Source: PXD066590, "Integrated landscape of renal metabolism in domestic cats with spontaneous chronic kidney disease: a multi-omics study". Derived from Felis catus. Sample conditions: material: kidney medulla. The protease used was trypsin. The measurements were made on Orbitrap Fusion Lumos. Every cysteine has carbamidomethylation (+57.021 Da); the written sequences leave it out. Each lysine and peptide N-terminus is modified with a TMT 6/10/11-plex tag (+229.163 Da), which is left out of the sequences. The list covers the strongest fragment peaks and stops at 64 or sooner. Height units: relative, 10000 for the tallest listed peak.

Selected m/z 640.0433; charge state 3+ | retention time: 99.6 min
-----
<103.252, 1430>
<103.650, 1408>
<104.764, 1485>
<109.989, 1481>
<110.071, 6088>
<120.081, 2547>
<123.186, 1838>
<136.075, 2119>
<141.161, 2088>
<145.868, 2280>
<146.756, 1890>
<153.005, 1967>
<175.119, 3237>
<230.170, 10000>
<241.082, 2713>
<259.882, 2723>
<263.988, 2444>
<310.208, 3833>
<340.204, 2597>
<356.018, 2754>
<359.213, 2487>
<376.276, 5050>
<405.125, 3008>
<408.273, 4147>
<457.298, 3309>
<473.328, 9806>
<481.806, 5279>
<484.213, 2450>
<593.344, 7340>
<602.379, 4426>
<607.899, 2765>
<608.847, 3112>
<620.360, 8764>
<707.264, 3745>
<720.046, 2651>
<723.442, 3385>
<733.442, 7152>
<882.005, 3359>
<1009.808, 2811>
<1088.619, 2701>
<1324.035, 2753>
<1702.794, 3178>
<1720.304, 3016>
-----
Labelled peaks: 175.119 (y1) | 310.208 (y3++) | 1088.619 (y8) | 593.344 (y9++) | 457.298 (b2) | 620.360 (b3) | 733.442 (b4) | 602.379 (y3-NH3) | 136.075 (immonium Y) | 230.170 (whole tag)
Suggested sequence: NLYLPGLSPDKSR
Match probability: 0.99
PTMs: only the fixed ones; Molecular formula: C81[13C]8H146N20[15N]2O24; Monoisotopic mass: 1917.1089 Da; Precursor error: -0.5 ppm; Intensity explained: 34%; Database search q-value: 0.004; Protein: Secreted phosphoprotein 24 (SPP2, A0ABI8A913); Protein positions: 195-207; Observed mass: 1917.108 Da